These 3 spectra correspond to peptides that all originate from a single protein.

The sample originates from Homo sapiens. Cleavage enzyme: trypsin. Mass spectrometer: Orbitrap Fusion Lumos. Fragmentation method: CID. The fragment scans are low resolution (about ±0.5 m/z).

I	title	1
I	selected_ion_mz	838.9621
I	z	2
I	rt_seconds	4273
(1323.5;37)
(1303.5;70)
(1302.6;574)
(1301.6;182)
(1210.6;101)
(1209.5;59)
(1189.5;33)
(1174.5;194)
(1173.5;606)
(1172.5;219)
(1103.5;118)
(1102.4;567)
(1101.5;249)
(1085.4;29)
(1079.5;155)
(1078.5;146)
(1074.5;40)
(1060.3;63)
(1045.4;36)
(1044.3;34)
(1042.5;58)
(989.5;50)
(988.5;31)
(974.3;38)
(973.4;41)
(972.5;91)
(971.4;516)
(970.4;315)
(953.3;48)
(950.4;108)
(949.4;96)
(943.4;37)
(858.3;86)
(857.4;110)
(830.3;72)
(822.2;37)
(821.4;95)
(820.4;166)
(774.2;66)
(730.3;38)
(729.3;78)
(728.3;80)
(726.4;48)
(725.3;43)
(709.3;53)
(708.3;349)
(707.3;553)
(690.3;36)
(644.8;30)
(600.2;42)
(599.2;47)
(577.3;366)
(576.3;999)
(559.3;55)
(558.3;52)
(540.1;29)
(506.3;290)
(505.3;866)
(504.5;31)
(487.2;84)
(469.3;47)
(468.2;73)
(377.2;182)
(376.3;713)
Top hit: LIQLMEEIMAEK[+229.1629]
Posterior probability: 99%
Assigned peaks:
- 376.3: y1+
- 505.3: y2+
- 576.3: y3+
- 707.3: y4+
- 820.4: y5+
- 949.4: y6+
- 1078.5: y7+
- 1209.5: y8+
- 468.2: b4+
- 599.2: b5+
- 728.3: b6+
- 857.4: b7+
- 970.4: b8+
- 1101.5: b9+
- 1172.5: b10+
- 1301.6: b11+
- 487.2: y2-H2O+
- 558.3: y3-H2O+
- 559.3: y3-NH3+
- 690.3: y4-NH3+
- 377.2: y1+ isotope
- 506.3: y2+ isotope
- 577.3: y3+ isotope
- 821.4: y5+ isotope

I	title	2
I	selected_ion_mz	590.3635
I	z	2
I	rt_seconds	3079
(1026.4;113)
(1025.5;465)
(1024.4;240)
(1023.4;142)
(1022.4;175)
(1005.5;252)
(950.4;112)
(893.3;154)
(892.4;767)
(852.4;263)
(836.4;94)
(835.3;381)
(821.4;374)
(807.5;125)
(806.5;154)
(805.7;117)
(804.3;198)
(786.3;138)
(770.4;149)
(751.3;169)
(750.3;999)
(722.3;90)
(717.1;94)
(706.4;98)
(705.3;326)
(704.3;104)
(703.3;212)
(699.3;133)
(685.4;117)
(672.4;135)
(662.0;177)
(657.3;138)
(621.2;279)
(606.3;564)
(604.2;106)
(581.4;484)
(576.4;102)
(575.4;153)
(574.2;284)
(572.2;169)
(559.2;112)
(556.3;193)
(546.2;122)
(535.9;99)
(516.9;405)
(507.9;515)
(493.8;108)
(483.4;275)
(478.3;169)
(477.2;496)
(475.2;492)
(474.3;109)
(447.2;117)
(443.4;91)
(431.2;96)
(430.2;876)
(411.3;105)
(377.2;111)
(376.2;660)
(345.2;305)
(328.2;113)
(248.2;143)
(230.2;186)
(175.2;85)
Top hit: TIIFVETK[+229.1629]
Posterior probability: 99%
Assigned peaks:
- 376.2: y1+
- 477.2: y2+
- 606.3: y3+
- 705.3: y4+
- 852.4: y5+
- 483.4: y6++
- 328.2: b3+
- 475.2: b4+
- 574.2: b5+
- 703.3: b6+
- 804.3: b7+
- 556.3: b5-H2O+
- 786.3: b7-H2O+
- 546.2: a5+
- 581.4: precursor-H2O++
- 377.2: y1+ isotope
- 478.3: y2+ isotope
- 704.3: b6+ isotope
- 706.4: y4+ isotope

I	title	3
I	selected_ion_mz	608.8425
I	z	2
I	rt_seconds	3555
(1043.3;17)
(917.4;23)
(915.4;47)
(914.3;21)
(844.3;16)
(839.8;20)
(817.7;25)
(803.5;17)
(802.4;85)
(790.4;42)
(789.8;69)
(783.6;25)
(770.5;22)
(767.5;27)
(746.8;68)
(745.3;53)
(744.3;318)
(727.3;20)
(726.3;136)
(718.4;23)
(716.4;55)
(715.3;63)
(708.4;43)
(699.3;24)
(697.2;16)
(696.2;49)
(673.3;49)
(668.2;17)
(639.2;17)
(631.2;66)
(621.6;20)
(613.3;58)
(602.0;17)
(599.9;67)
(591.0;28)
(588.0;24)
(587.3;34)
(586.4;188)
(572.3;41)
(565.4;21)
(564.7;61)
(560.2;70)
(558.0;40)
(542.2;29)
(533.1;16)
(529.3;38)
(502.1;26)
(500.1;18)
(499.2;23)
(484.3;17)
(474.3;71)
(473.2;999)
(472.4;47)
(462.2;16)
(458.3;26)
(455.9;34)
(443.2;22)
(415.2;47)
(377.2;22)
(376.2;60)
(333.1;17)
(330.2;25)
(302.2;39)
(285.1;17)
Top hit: WDLSELPK[+229.1629]
Posterior probability: 99%
Assigned peaks:
- 376.2: y1+
- 473.2: y2+
- 586.4: y3+
- 715.3: y4+
- 802.4: y5+
- 458.3: y6++
- 302.2: b2+
- 415.2: b3+
- 502.1: b4+
- 631.2: b5+
- 744.3: b6+
- 613.3: b5-H2O+
- 726.3: b6-H2O+
- 474.3: y2+ isotope
- 587.3: y3+ isotope
- 727.3: b6-H2O+ isotope
- 745.3: b6+ isotope
- 803.5: y5+ isotope

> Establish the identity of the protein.
Probable ATP-dependent RNA helicase DDX17 (DDX17, Q92841).

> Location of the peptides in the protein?
WDLSELPK (122-129), LIQLMEEIMAEK (406-417), TIIFVETK (421-428).

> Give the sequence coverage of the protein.
They cover 4% of the protein, 28 of its 729 residues.